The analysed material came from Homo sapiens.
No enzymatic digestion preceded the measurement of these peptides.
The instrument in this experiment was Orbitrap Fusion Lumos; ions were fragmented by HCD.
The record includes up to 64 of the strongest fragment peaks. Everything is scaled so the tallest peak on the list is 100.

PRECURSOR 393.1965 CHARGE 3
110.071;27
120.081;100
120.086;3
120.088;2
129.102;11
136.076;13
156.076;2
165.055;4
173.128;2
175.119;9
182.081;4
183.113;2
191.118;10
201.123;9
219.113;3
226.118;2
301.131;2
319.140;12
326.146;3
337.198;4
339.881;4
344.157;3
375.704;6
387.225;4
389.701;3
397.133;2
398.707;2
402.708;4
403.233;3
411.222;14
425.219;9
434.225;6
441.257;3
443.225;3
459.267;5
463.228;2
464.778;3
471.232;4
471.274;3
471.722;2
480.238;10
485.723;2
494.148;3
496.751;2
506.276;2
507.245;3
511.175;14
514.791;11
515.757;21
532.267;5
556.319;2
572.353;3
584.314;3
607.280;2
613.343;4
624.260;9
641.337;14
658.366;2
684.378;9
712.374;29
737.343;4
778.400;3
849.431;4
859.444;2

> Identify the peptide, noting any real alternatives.
FANERLQHY - 95%

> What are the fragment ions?
110.071 imm(H), 120.081 imm(F), 136.076 imm(Y), 182.081 y1, 191.118 a2, 219.113 b2, 301.131 y2-18, 319.140 y2, 471.232 y7-18^2, 471.722 y7-17^2, 480.238 y7^2, 507.245 y8-17^2, 515.757 y8^2, 859.444 b7

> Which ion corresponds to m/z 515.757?
The ion y8^2 accounts for m/z 515.757: the last 8 residues (ANERLQHY), charge 2+.